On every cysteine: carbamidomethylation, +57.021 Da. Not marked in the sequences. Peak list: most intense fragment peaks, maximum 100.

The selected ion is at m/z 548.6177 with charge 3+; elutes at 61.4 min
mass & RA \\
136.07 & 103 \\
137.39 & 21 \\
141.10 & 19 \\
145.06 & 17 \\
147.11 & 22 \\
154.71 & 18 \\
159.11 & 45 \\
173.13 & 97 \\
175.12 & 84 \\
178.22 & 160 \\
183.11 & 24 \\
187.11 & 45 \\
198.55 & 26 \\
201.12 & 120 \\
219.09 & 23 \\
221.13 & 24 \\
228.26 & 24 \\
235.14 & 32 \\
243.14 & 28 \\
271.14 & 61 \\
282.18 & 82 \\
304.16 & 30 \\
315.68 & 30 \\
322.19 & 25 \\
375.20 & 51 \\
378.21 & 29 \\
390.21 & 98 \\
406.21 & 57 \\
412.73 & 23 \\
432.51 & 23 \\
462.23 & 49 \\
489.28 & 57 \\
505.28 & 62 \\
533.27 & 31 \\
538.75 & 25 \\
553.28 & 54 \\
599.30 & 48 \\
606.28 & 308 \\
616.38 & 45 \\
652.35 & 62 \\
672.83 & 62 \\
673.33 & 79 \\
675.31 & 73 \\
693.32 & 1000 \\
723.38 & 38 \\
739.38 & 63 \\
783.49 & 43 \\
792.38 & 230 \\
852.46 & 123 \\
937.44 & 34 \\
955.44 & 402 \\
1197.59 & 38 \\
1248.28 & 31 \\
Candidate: ISVFK(gg)YVSGSSAER (0.99)
Formula: C72H114N20O24; Explained intensity: 80%; Bonds covered: 11 of 13; Protein match: Rhomboid domain-containing protein 2 (RHBDD2, Q6NTF9); Position in protein: 226-239; Neutral mass: 1642.831 Da; Order not fixed by the main ion series: I1-S2, G9-S10
Labelled peaks:
- 136.07: Y immonium
- 145.06: SG internal
- 159.11: SV-CO internal
- 173.13: a2
- 175.12: y1
- 183.11: b2-H2O
- 187.11: SV internal
- 201.12: b2
- 282.18: b3-H2O
- 304.16: y2
- 375.20: y3
- 378.21: K(gg)Y-CO internal
- 390.21: FK(gg) internal
- 406.21: K(gg)Y internal
- 462.23: y4
- 489.28: VFK(gg) internal
- 505.28: K(gg)YV internal
- 553.28: FK(gg)Y internal
- 599.30: y10^2+
- 606.28: y6
- 672.83: y11^2+
- 673.33: y11^2+ iso1
- 675.31: y7-H2O
- 693.32: y7
- 792.38: y8
- 852.46: b6
- 937.44: y9-H2O
- 955.44: y9
- 1197.59: y10

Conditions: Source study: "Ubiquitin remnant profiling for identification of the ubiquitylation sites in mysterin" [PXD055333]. The biological material was derived from Homo sapiens. The study maps ubiquitylation sites in the ubiquitin ligase mysterin by ubiquitin remnant (K-ε-GG) profiling. HEK293T cells transiently expressed FLAG-tagged wild-type mysterin or its RING finger, RZ finger, ATPase, or combined mutants, or an empty mock control, each in duplicate. Conditions of this sample: strain: HEK293T; material: cells; genotype: mysterin RING finger mutant (H4014N) overexpression; extract: K-ε-GG ubiquitin remnant peptide enrichment. Protein digestion was performed with trypsin. Recorded with HCD fragmentation (instrument: Orbitrap Fusion Lumos).